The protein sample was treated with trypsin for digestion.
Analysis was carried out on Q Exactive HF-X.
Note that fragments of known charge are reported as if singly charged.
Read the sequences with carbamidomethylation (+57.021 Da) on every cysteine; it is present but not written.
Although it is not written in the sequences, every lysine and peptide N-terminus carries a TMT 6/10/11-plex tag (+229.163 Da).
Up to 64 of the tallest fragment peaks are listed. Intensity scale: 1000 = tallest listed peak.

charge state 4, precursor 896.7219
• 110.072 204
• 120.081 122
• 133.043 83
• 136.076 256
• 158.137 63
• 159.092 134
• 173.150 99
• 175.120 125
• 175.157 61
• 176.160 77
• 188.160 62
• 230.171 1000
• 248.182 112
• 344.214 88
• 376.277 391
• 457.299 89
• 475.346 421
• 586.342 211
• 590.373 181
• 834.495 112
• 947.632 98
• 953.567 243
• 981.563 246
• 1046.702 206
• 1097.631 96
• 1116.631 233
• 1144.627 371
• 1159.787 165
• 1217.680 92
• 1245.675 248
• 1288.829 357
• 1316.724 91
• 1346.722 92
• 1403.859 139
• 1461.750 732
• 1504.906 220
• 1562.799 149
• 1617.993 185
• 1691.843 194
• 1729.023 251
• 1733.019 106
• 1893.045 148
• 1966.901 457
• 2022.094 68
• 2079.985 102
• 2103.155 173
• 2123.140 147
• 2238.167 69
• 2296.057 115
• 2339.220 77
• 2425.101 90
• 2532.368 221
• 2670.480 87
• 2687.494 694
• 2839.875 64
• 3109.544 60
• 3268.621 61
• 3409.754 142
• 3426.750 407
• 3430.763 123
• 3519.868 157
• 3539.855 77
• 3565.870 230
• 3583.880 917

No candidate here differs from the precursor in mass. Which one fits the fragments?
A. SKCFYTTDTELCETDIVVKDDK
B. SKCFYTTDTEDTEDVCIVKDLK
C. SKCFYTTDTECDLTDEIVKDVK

Option C: SKCFYTTDTECDLTDEIVKDVK. The b and y ion matches total 14 for A, 14 for B and 29 for C.

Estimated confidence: near certain, 98%
Fragment ions:
* 376.277 = y1
* 475.346 = y2
* 590.373 = y3
* 947.632 = y4
* 1046.702 = y5
* 1159.787 = y6
* 1288.829 = y7
* 1403.859 = y8
* 1504.906 = y9
* 1617.993 = y10
* 1733.019 = y11
* 1893.045 = y12
* 2022.094 = y13
* 2123.140 = y14
* 2238.167 = y15
* 2339.220 = y16
* 834.495 = b3
* 981.563 = b4
* 1144.627 = b5
* 1245.675 = b6
* 1346.722 = b7
* 1461.750 = b8
* 1562.799 = b9
* 1691.843 = b10
* 1966.901 = b12
* 2079.985 = b13
* 2296.057 = b15
* 2425.101 = b16
* 3109.544 = b20
* 953.567 = a4
* 1116.631 = a5
* 1217.680 = a6
* 3583.880 = p
* 120.081 = imm. F
* 133.043 = imm. C(cam)
* 136.076 = imm. Y
* 230.171 = intact tag